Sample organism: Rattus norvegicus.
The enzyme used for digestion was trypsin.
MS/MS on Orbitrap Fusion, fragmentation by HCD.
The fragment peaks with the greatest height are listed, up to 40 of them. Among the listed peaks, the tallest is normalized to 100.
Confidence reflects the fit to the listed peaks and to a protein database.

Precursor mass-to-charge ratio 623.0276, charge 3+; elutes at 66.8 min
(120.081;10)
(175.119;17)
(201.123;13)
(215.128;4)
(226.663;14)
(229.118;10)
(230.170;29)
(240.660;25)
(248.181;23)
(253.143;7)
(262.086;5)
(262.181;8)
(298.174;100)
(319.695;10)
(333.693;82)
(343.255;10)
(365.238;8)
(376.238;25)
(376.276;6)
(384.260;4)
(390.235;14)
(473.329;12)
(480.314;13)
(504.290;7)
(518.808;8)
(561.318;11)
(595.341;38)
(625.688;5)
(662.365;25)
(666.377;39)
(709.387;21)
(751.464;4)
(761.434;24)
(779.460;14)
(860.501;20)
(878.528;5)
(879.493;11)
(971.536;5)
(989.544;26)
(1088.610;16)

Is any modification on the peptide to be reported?
Yes, record a TMT 6/10/11-plex tag on the N-terminus and carbamidomethylation on C11.

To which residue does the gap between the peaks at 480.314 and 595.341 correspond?
Observed 115.027, residue mass 115.027, matched to aspartate (D).

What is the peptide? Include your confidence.
[TMT6plex]-LHDAIVEVVTC[Carbamidomethyl]LLR 0.99

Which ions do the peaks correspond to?
y1 at 175.119, internal VT at 201.123, internal VE at 229.118, tag ion at 230.170, b2^2 at 240.660, internal TC[Carbamidomethyl] at 262.086, b3^2 at 298.174, b4^2 at 333.693, b1 at 343.255, y3-17 at 384.260, b5^2 at 390.235, b2 at 480.314, b7^2 at 504.290, y4 at 561.318, b3 at 595.341, y5 at 662.365, b4 at 666.377, a5 at 751.464, y6 at 761.434, b5 at 779.460, y7 at 860.501, b6 at 878.528, y8-18 at 971.536, y8 at 989.544, y9 at 1088.610

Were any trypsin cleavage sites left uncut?
No.